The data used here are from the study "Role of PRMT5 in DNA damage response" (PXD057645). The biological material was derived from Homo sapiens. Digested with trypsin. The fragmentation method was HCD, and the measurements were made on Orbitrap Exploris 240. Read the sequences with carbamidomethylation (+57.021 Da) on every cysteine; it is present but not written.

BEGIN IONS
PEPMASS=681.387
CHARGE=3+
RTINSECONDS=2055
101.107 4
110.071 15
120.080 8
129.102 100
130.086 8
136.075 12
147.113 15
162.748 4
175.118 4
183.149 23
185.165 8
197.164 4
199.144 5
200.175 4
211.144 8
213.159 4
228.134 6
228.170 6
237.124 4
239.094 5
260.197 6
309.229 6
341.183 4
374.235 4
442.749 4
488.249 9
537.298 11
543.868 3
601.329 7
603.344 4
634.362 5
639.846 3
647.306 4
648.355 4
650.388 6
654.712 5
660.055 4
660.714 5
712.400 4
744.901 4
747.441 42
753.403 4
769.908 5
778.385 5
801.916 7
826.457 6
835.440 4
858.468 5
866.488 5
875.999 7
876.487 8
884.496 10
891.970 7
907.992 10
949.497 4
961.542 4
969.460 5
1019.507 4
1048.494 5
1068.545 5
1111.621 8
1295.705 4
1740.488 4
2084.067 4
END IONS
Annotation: y1 = 147.113, y2 = 260.197, y3 = 374.235, y4 = 537.298, y5 = 650.388, y6 = 747.441, y7 = 884.496, y7 2+ = 442.749, y9 = 1111.621, y13 2+ = 801.916, y14 2+ = 858.468, y15 2+ = 907.992, b2 = 228.170, b11 = 1295.705, b11 2+ = 648.355, b15 2+ = 891.970, y1-H2O = 129.102, y1-NH3 = 130.086, y15-CH4SO 2+ = 875.999, b2-NH3 = 211.144, b3-H2O = 309.229, b11-NH3 2+ = 639.846, b13-NH3 2+ = 744.901, b14-NH3 2+ = 826.457, a1 = 101.107, a2 = 200.175, prec-CH4SO 3+ = 660.055, int VL-CO = 185.165, int VV = 199.144, int VL = 213.159, int NI = 228.134, int PIYN = 488.249, int PIYNI = 601.329, immonium H = 110.071, immonium Y = 136.075
Peptide: KVVLDTM[Oxidation]KNIHPIYNIK
Match confidence: 99%
Mods: oxidation on M7 | Molecular formula: C93H156N24O25S | Bonds covered: 11 of 16 | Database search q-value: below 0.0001 | From protein: KRR1 small subunit processome component homolog (KRR1, Q13601) | Position in protein: 204-220 | Species: Homo sapiens | Residues the ladder does not order: K1-V2, D5-K8, N9-I10